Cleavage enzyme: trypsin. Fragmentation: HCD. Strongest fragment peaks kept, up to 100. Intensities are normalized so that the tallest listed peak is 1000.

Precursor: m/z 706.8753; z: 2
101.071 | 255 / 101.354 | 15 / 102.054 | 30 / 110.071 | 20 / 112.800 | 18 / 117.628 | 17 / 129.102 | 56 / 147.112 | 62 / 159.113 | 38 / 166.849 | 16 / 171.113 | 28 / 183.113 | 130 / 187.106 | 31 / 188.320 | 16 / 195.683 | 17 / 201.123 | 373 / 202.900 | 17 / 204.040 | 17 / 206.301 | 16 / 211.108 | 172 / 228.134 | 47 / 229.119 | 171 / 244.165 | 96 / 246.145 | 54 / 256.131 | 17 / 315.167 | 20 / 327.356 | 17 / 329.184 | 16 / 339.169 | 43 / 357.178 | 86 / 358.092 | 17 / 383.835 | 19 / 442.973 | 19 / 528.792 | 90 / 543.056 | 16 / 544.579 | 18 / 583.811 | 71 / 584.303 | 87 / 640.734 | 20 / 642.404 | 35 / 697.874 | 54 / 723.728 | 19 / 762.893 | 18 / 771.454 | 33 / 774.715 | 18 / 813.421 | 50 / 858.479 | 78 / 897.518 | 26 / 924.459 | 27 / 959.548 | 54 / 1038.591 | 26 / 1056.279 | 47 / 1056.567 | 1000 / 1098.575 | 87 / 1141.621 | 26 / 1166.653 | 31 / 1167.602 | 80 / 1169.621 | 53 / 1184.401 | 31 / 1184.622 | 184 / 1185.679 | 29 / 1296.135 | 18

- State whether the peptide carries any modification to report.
  Yes, the peptide carries acetylation on the N-terminus.

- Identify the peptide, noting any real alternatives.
  [Acetyl]-SVQPTSEERIPK
Assignment confidence: almost certain, 98%

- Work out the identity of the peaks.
  101.071: imm. Q, 102.054: a1, 129.102: y1-H2O, 147.112: y1, 201.123: a2, 211.108: b2-H2O, 228.134: VQ internal, 229.119: b2, 244.165: y2, 329.184: a3, 339.169: b3-H2O, 357.178: b3, 528.792: y9^2, 583.811: y10-H2O^2, 584.303: y10-NH3^2, 642.404: y5, 697.874: parent-H2O^2, 858.479: y7, 1056.567: y9, 1167.602: y10-NH3, 1184.622: y10

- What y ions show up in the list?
  y1, y2, y5, y7, y9 and y10.

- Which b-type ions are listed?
  b2 and b3.

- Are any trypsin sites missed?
  1, located after R9.

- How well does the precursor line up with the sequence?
  m/z (calc) = 706.8726; error = +3.8 ppm.